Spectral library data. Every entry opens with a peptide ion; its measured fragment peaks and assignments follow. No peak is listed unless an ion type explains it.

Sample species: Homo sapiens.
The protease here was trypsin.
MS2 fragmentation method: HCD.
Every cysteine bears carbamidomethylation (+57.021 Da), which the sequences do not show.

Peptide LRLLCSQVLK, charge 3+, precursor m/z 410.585
101.071	13	immonium Q
129.102	46	y1-H2O
130.086	40	y1-NH3
133.043	79	immonium C(cam)
147.113	65	y1
185.165	13	internal VL-CO
213.160	7	internal VL
216.098	44	internal SQ
242.186	9	y2-H2O
253.166	72	b2-NH3
260.197	51	y2
270.192	74	b2
315.166	35	internal SQV
355.282	41	a3
358.117	9	internal CSQ-H2O
359.265	31	y3
366.250	8	b3-NH3
376.129	20	internal CSQ
383.277	82	b3
468.366	58	a4
470.298	25	y4-NH3
475.197	9	internal CSQV
487.324	9	y4
496.361	100	b4
574.357	46	y5
628.397	7	a5
656.391	18	b5
734.387	21	y6
843.487	8	a7
871.482	12	b7
Reliability: 99%

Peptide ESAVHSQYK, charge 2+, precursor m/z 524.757
101.071	6	immonium Q
102.055	11	a1
110.071	37	immonium H
129.102	79	y1-H2O
130.086	33	y1-NH3
136.075	31	immonium Y
147.112	70	y1
189.087	31	a2
199.071	16	b2-H2O
216.097	7	internal SQ
217.081	18	b2
270.107	27	b3-H2O
288.118	23	b3
310.176	21	y2
331.665	35	y5++
353.154	6	internal HSQ
381.198	17	y6++
416.716	15	y7++
460.234	23	y8++
506.227	8	b5-H2O
507.248	26	y4-H2O
515.750	100	precursor-H2O++
644.314	9	y5-H2O
662.323	71	y5
721.326	15	b7-H2O
739.331	6	b7
761.389	21	y6
832.421	29	y7
884.383	6	b8-H2O
902.393	6	b8
919.466	8	y8
Reliability: 99%